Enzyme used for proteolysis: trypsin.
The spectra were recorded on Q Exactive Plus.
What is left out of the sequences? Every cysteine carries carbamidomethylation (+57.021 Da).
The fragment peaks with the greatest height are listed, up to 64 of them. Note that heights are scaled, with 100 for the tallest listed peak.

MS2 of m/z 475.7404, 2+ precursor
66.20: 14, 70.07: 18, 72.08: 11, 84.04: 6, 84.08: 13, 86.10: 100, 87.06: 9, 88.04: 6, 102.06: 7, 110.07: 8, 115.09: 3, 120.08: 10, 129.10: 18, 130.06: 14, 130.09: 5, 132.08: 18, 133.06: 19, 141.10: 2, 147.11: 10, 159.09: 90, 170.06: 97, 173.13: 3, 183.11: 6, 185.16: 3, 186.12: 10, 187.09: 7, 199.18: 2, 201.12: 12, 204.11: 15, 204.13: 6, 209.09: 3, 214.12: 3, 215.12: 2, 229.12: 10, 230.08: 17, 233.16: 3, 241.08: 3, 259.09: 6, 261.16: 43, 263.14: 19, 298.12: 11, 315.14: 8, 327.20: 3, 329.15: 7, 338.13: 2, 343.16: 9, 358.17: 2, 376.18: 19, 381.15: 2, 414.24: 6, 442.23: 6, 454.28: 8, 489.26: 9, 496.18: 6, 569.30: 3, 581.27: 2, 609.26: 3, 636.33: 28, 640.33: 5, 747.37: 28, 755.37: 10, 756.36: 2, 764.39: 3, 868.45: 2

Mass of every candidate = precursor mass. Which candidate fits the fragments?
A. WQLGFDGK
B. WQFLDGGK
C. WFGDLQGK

B, which is WQFLDGGK. Matched b and y ions per candidate: 5 for A, 8 for B and 3 for C.

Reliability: near certain, 99%
Peak assignments:
147.11: y1
204.13: y2
261.16: y3
376.18: y4
489.26: y5
636.33: y6
764.39: y7
315.14: b2
129.10: y1-H2O
130.09: y1-NH3
186.12: y2-H2O
358.17: y4-H2O
747.37: y7-NH3
298.12: b2-NH3
230.08: DGG internal
84.04: imm(Q-NH3)
84.08: imm(K-NH3)
86.10: imm(L/I)
88.04: imm(D)
120.08: imm(F)
159.09: imm(W)
Probably co-isolated: LDNVLLDADGHIK [z=3] - b2 229.12, b3 343.16, b4 442.23, y4 454.28, y5 569.30, y7 755.37, y8 868.45